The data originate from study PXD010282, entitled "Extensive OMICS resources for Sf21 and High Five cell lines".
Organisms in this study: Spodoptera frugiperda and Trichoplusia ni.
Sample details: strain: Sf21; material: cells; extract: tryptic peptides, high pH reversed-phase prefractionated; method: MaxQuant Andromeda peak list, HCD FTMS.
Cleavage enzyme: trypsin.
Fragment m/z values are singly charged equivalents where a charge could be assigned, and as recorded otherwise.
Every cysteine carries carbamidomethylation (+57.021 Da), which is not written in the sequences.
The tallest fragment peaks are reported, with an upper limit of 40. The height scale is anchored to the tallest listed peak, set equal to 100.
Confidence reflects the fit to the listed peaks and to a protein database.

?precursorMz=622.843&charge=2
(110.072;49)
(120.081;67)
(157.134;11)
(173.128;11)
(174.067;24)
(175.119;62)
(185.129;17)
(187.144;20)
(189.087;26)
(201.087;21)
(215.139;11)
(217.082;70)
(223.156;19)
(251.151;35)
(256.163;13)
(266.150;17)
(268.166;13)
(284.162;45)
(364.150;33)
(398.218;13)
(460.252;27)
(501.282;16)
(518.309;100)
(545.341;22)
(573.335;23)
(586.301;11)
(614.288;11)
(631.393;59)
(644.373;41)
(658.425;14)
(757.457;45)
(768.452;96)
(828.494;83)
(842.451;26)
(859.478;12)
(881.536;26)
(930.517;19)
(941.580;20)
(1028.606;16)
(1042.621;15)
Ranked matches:
- SEFLHLPFVR (99%)
Molecular formula: C60H89N15O14
Bonds covered: 6 of 9
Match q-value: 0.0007
Measured neutral mass: 1243.671 Da
Order taken from the database: S1-E2, P7-V9
Fragment matches: [(110.07, "H immonium"), (120.08, "F immonium"), (175.12, "y1"), (189.09, "a2"), (217.08, "b2"), (223.16, "internal LH-28"), (251.15, "internal LH"), (364.15, "b3"), (398.22, "internal FLH"), (501.28, "y4-17"), (518.31, "y4"), (586.30, "a5"), (614.29, "b5"), (631.39, "y5"), (768.45, "y6"), (881.54, "y7"), (1028.61, "y8")]